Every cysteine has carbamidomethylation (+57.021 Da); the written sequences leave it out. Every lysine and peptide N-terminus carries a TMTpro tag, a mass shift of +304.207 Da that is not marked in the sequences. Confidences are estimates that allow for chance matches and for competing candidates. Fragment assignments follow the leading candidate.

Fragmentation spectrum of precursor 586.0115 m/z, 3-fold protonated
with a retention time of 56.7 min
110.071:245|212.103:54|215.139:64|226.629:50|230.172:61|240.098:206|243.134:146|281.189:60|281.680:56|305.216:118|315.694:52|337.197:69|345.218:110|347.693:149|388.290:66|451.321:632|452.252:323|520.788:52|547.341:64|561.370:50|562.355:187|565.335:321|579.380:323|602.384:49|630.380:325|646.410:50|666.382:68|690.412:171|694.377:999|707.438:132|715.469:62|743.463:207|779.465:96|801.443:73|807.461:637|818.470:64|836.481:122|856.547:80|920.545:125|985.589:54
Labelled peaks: 451.321 [y1 +K], 579.380 [y2 +Q], 707.438 [y3 +Q], 836.481 [y4 +E], 452.252 [b1 +M(+15.99)], 565.335 [b2 +L], 694.377 [b3 +E], 807.461 [b4 +I], 920.545 [b5 +L], 561.370 [y2-H2O], 562.355 [y2-NH3], 281.680 [y2-NH3++], 690.412 [y3-NH3], 818.470 [y4-H2O], 630.380 [b3-CH4SO], 743.463 [b4-CH4SO], 856.547 [b5-CH4SO], 985.589 [b6-CH4SO], 666.382 [a3], 779.465 [a4], 215.139 [internal LE-CO], 243.134 [internal LE], 305.216 [cleaved tag]
ID: M(+15.99)LEILEQQK
Conf.: 0.99
Other possibilities: none
Chemical formula: C65[13C]14H136N14[15N]4O23S
Calculated mass: 1755.0098 Da
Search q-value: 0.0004

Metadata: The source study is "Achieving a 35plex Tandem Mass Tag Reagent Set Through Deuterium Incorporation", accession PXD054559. The sample was taken from Homo sapiens. Recorded for this sample: material: cells. The sample was digested using trypsin. Method used for fragmentation: HCD.